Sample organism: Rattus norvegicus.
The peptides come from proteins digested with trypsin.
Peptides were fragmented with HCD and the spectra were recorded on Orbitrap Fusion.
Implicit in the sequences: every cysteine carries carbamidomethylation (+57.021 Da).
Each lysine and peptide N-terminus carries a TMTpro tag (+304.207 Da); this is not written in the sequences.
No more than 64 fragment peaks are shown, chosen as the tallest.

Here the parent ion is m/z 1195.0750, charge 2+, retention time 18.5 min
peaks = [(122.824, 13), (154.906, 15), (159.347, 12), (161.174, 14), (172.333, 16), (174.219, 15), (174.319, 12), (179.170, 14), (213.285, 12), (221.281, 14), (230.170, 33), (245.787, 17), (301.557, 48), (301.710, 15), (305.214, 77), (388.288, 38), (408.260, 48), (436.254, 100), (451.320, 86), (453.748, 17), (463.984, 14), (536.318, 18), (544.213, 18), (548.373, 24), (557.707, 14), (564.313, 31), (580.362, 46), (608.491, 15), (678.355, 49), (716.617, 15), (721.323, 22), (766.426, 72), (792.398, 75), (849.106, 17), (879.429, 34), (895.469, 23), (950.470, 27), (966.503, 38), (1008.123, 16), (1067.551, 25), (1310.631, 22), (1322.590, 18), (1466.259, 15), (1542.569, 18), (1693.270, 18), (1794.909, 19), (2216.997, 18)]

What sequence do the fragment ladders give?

The precursor, m/z 1195.0750 with charge state 2+, has neutral mass 2388.135 Da.

y ladder (C-terminus first), start = water + proton (19.018):
y1 451.320: +432.302 = K(+304.21)
y2 580.362: +129.042 = E
y(n) 766.426: +186.064 = tentatively W, or A + D, or E + G, order unknown
y(n) 895.469: +129.043 = E
y(n) 966.503: +71.034 = A
y(n) 1067.551: +101.048 = T
y(n) 1310.631: +243.080 = tentatively D + Q, or E + N, order unknown
Subtract the last y ion from the whole peptide (MH+): 1078.51 = a gap that this step does not resolve

b series, N-terminal end first, starting from the mass of a proton (1.007):
b1 436.254: +435.247 = M with the terminal +304.21
b2 564.313: +128.059 = Q
b3 678.355: +114.042 = N
b4 792.398: +114.043 = N
b5 879.429: +87.031 = S
b6 950.470: +71.041 = A
b(n) 1322.590: +372.120 = a gap that this step does not resolve

The complement of y 1310.631 lies 129.05 from b 950.470: E

That gives MQNNSAE(243.080 Da)TAE(186.064 Da)EK; these steps do not settle the rest.

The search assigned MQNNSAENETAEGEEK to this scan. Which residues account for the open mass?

243.080: NE, 243.086 by calculation
186.064: GE, 186.064 by calculation
Peptide mass: 2388.136 Da (calculated).

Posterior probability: 99%
Peak annotations: b1 at 436.254, y1 at 451.320, intact tag at 305.214, b4 at 792.398, y4 at 766.426, b3 at 678.355, a1 at 408.260, y2 at 580.362, y6 at 966.503, b5 at 879.429, b2 at 564.313, b6 at 950.470, y7 at 1067.551, y5 at 895.469, y9 at 1310.631, a2 at 536.318, b9 at 1322.590